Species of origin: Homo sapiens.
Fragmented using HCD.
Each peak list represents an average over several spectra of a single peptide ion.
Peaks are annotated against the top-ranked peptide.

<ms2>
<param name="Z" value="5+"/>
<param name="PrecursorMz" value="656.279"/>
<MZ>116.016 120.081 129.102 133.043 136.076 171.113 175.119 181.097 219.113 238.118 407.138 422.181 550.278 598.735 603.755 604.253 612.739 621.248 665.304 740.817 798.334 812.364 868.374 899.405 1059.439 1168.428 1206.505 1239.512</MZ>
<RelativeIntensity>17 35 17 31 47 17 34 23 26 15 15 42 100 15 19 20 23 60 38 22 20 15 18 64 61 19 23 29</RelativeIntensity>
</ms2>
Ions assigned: Imm-F at 120.081 | Imm-C(cam) at 133.043 | Imm-Y at 136.076 | y1 at 175.119 | y3 at 422.181 | y4 at 550.278 | y9++ at 603.755 | y9++ M+1 at 604.253 | y5 at 665.304 | y7 at 899.405 | y8 at 1059.439 | y9 at 1206.505
Leading candidate: (ac)-M(ox)YC(cam)C(cam)ALRSC(cam)SVPTGPATTFC(cam)SFDKSC(cam)R
Probability correct: 90%
Chemical formula: C134H209N39O45S6; Calculated monoisotopic mass: 3276.3589 Da; Share of listed intensity explained: 59%; Protein match: Keratin-associated protein 3-1 (KRTAP3-1, Q9BYR8); Protein positions: 1-27; Residues the ladder does not order: M1-T18, S21-F22, S25-C26